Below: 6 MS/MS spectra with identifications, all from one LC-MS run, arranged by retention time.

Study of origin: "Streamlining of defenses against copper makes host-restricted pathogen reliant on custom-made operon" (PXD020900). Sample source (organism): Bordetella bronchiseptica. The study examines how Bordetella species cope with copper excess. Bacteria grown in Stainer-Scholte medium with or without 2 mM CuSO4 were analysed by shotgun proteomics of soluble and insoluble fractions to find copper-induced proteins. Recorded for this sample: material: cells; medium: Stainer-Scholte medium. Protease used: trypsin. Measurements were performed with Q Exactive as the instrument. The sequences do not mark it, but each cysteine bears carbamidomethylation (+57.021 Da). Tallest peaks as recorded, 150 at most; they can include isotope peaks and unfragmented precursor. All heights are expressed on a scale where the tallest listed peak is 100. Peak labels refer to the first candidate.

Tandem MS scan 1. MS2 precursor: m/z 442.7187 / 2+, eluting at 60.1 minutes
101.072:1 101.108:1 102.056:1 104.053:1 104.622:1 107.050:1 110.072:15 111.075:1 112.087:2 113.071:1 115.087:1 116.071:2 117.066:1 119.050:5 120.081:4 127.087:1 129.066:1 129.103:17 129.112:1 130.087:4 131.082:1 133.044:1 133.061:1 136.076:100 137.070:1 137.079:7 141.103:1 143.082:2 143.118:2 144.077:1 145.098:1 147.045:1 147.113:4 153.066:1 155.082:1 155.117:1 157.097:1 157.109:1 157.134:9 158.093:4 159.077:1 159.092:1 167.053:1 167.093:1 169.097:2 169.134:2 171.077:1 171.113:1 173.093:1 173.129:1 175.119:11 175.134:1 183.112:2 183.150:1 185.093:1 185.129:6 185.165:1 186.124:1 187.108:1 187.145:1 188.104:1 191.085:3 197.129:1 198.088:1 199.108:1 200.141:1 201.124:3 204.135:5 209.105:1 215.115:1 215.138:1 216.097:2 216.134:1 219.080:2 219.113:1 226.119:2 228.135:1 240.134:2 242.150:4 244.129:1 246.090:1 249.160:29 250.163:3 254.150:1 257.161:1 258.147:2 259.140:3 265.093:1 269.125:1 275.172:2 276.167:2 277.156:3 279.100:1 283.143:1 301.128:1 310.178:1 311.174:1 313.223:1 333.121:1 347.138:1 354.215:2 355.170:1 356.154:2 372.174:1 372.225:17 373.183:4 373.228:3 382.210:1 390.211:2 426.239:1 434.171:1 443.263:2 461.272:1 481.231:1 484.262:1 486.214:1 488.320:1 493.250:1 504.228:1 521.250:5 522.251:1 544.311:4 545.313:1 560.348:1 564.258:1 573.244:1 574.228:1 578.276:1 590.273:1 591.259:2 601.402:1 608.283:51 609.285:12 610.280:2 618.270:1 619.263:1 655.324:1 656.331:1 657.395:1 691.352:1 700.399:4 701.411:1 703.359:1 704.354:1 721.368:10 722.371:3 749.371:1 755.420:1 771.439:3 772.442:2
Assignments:
175.119,y1 +R
276.167,y2 +T
390.211,y3 +N
521.250,y4 +M
608.283,y5 +S
721.368,y6 +L
277.156,b2 +YL
157.109,y1-H2O
158.093,y1-NH3
373.183,y3-NH3
504.228,y4-NH3
590.273,y5-H2O
703.359,y6-H2O
591.259,b5-H2O
249.160,a2
173.129,int LS-CO
183.112,int LS-H2O
188.104,int NT-CO
191.085,int SM-CO
198.088,int NT-H2O
201.124,int LS
216.097,int NT
219.080,int SM
246.090,int MN
333.121,int SMN
347.138,int MNT
434.171,int SMNT
104.053,Imm-M
112.087,Imm-R-NH3
129.112,Imm-R
136.076,Imm-Y
137.079,Imm-Y isotope
250.163,a2 isotope
522.251,y4 isotope
609.285,y5 isotope
722.371,y6 isotope
Hits:
  YLSMNTR | 0.99
Formula: C37H61N11O12S | Precursor error: +0.7 ppm | Organism: Bordetella bronchiseptica

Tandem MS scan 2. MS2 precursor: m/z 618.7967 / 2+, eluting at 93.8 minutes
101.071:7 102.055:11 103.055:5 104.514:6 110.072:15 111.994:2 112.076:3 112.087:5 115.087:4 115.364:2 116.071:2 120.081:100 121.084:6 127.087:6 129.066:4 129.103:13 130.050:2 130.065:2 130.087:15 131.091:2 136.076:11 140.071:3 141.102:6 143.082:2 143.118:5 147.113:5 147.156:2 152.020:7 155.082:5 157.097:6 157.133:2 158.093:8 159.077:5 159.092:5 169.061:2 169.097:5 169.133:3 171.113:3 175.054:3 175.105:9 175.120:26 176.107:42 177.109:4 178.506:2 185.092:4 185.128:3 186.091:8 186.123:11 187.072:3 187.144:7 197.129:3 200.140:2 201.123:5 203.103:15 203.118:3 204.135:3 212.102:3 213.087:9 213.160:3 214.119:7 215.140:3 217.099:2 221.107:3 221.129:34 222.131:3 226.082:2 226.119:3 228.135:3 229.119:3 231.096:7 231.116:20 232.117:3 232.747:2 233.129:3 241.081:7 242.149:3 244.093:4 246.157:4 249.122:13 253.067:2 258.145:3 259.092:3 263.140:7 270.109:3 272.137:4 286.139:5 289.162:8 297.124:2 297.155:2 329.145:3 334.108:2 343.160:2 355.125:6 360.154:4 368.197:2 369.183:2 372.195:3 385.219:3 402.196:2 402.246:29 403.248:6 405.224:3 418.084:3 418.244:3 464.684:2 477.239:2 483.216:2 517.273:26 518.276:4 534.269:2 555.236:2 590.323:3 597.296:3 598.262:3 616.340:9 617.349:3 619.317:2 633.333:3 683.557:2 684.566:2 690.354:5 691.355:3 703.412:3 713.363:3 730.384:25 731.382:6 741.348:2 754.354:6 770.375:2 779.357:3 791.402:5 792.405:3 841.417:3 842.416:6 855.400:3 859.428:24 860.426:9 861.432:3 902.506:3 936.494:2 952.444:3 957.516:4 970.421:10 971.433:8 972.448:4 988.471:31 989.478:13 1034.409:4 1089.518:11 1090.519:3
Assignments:
175.120,y1 +R
289.162,y2 +N
402.246,y3 +L
517.273,y4 +D
616.340,y5 +V
730.384,y6 +N
859.428,y7 +E
988.471,y8 +E
1089.518,y9 +T
249.122,b2 +FT
158.093,y1-NH3
272.137,y2-NH3
385.219,y3-NH3
713.363,y6-NH3
841.417,y7-H2O
231.116,b2-H2O
360.154,b3-H2O
221.129,a2
186.123,int NV-CO
200.140,int LN-CO
201.123,int DL-CO
203.103,int TE-CO
213.087,int TE-H2O
214.119,int NV
226.082,int EN-H2O
228.135,int LN
229.119,int DL
231.096,int TE
241.081,int EE-H2O
244.093,int EN
259.092,int EE
329.145,int NVD
343.160,int ENV
102.055,Imm-E
112.087,Imm-R-NH3
120.081,Imm-F
121.084,Imm-F isotope
222.131,a2 isotope
232.117,b2-H2O isotope
403.248,y3 isotope
518.276,y4 isotope
617.349,y5 isotope
731.382,y6 isotope
860.426,y7 isotope
861.432,y7 2nd isotope
989.478,y8 isotope
1090.519,y9 isotope
Hits:
  FTEENVDLNR | 0.99
Formula: C52H81N15O20 | Precursor error: +0.5 ppm | Organism: Bordetella bronchiseptica

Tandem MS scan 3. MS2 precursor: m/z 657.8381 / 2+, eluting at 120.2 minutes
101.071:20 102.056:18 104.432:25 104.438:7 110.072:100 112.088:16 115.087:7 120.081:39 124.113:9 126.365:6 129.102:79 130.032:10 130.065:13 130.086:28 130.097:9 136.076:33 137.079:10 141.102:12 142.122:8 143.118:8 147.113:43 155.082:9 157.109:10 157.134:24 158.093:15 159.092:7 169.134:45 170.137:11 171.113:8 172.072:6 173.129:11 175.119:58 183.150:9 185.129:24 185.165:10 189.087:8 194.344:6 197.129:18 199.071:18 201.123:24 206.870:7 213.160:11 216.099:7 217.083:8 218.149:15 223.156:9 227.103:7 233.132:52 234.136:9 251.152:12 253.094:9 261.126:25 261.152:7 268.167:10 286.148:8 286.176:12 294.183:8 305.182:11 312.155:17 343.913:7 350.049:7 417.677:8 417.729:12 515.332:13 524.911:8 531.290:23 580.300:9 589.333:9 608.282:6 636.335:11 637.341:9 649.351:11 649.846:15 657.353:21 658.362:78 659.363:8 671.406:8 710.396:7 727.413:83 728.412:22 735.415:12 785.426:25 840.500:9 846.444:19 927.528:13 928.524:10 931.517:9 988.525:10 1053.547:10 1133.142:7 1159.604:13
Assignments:
175.119,y1 +R
515.332,y4 +VIQ
727.413,y6 +PD
840.500,y7 +L
927.528,y8 +S
172.072,b3 +GGG
157.109,y1-H2O
158.093,y1-NH3
286.148,y2-NH3
101.071,Imm-Q
102.056,Imm-E
112.088,Imm-R-NH3
728.412,y6 isotope
928.524,y8 isotope
Hits:
  GGGSESLPDVIQR | 0.99
Formula: C54H91N17O21 | Precursor error: +3.1 ppm | Organism: Bordetella bronchiseptica

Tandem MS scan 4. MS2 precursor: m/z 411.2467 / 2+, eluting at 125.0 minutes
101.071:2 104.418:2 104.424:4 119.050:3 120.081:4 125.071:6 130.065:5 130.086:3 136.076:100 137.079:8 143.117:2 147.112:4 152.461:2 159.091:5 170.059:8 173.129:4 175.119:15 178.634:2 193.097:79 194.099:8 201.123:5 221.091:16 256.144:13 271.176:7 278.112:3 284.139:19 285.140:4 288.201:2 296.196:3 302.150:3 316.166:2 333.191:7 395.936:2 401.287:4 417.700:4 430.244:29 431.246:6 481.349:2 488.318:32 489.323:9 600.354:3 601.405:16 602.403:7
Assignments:
175.119,y1 +R
288.201,y2 +I
401.287,y3 +L
488.318,y4 +S
601.405,y5 +I
221.091,b2 +GY
271.176,y2-NH3
316.166,b3-H2O
193.097,a2
173.129,int IS-CO
201.123,int IS
136.076,Imm-Y
137.079,Imm-Y isotope
194.099,a2 isotope
489.323,y4 isotope
602.403,y5 isotope
Hits:
  GYISLIR | 0.99
Formula: C38H64N10O10 | Precursor error: -2.2 ppm | Organism: Bordetella bronchiseptica

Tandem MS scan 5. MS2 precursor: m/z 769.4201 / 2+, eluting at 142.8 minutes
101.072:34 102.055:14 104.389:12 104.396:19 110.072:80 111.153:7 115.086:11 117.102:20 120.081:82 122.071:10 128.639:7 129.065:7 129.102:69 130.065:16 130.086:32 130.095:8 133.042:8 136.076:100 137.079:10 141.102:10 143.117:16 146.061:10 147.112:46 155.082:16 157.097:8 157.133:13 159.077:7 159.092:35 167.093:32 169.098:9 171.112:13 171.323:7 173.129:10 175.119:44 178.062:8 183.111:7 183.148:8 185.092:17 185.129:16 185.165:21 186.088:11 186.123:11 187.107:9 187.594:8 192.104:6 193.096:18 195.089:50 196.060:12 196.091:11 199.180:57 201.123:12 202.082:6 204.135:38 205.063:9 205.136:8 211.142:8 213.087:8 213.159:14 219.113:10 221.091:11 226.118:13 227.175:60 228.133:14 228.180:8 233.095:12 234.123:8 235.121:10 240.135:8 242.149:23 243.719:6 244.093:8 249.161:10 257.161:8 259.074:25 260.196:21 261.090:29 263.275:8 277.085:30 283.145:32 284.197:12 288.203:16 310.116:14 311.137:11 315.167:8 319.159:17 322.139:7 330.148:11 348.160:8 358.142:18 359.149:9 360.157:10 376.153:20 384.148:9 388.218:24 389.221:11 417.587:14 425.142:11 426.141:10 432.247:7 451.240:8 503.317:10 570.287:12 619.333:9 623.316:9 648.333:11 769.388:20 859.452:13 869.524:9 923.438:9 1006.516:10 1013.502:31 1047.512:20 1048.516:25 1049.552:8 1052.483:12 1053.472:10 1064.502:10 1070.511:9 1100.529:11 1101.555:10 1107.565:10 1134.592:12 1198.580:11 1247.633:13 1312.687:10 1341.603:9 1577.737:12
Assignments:
147.112,y1 +K
260.196,y2 +I
503.317,y4 +KD
923.438,y8
1070.511,y9 +F
1198.580,y11 +GA
227.175,b2 +LI
129.102,y1-H2O
130.086,y1-NH3
859.452,y8-CH4SO
1006.516,y9-CH4SO
1053.472,y9-NH3
199.180,a2
120.081,Imm-F
228.180,b2 isotope
Hits:
  LILGAFGM(ox)TDKDIK | 0.99
Formula: C69H116N16O21S | Precursor error: +2.3 ppm | Organism: Bordetella bronchiseptica

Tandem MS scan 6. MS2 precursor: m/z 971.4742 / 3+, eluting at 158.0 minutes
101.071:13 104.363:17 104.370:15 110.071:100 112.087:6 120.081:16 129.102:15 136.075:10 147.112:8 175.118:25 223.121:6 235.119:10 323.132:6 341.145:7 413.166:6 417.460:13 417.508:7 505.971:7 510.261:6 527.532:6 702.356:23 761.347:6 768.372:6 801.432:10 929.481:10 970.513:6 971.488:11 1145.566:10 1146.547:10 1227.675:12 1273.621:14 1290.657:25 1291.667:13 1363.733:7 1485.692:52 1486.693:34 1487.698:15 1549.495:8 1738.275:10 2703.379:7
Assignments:
175.118,y1 +R
702.356,y6
801.432,y7 +V
929.481,y8 +Q
1145.566,y10 +SE
1273.621,y11 +Q
1485.692,y13 +PD
1290.657,b10
768.372,b6-CH4SO
235.119,int HP
341.145,int PDQ
101.071,Imm-Q
110.071,Imm-H
112.087,Imm-R-NH3
120.081,Imm-F
136.075,Imm-Y
1291.667,b10 isotope
1486.693,y13 isotope
1487.698,y13 2nd isotope
Hits:
  M(ox)RHYEVVFIVHPDQSEQVPAMVER | 0.90
Formula: C128H198N36O38S2 | Precursor error: -3.5 ppm | Organism: Bordetella bronchiseptica